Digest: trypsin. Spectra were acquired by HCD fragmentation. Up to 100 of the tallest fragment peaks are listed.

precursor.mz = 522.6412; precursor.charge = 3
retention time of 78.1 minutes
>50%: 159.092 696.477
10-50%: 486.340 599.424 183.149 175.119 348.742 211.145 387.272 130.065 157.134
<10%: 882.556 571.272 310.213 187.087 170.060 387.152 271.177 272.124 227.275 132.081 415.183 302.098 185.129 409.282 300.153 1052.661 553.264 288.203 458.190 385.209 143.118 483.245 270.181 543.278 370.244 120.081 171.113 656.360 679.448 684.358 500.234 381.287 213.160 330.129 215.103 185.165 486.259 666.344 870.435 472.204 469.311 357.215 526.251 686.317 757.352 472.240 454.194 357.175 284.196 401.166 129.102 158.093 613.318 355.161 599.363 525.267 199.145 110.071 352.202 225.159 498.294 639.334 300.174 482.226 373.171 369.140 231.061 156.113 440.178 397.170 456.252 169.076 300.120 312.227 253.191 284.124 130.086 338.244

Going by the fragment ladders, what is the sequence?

From precursor m/z 522.6412 and charge 3+, the neutral mass comes to 1564.902 Da.

y ladder (C-terminus first), start = water + proton (19.018):
y1 175.119: +156.101 = R
y2 288.203: +113.084 = L/I
y3 387.272: +99.069 = V
y4 486.340: +99.068 = V
y5 599.424: +113.084 = L/I
y6 696.477: +97.053 = P
y7 882.556: +186.079 = W
y9 1052.661: +170.105 = a gap that could be A + V, or G + L/I
Last y -> MH+ (whole peptide): 513.25 = a gap that this step does not resolve

Starting from a proton (1.007), the b series reads from the N-terminus:
b2 185.129: +184.122 = a gap that could be A + L/I
b3 300.153: +115.024 = D
b4 415.183: +115.030 = D
b? 571.272: +156.089 = a gap that could be R, or G + V
b? 684.358: +113.086 = L/I
b? 870.435: +186.077 = W

b 415.183 plus y 1052.661 differs from the neutral mass plus two protons by 99.07 = V
b 571.272 plus y 1052.661 differs from the neutral mass plus two protons by 57.02 = G

Together the steps give [184.122]DDVGLWPLVVLR, with each open stretch written as its mass. Mass does not tell L from I, so L stands for either.

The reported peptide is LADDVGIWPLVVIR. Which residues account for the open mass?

The gap of 184.122 is LA, calculated 184.121.
Its calculated mass is 1564.898 Da, and the precursor gives 1564.902.

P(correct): 0.99
Peak assignments: 159.09: immonium W | 696.48: y(6) | 486.34: y(4) | 599.42: y(5) | 183.15: int. PL-CO | 175.12: y(1) | 348.74: y(6)^2+ | 211.15: int. PL | 387.27: y(3) | 157.13: a(2) | 882.56: y(7) | 571.27: b(6) | 310.21: int. PLV | 387.15: int. DDVG | 271.18: y(2)-NH3 | 272.12: int. DVG | 415.18: b(4) | 302.10: int. ADD | 185.13: b(2) | 409.28: int. PLVV | 300.15: b(3) | 1052.66: y(9) | 553.26: b(6)-H2O | 288.20: y(2) | 385.21: int. DVGI | 143.12: int. GI-CO | 270.18: int. VGI | 543.28: a(6) | 370.24: y(3)-NH3 | 171.11: int. GI | 656.36: a(7) | 679.45: y(6)-NH3 | 684.36: b(7) | 213.16: int. LV | 330.13: int. DDV | 215.10: int. DV | 185.17: int. LV-CO | 666.34: b(7)-H2O | 870.44: b(8) | 469.31: y(4)-NH3 | 401.17: int. ADDV | 158.09: y(1)-NH3 | 199.15: int. VV | 231.06: int. DD | 397.17: b(4)-H2O | 312.23: int. LVV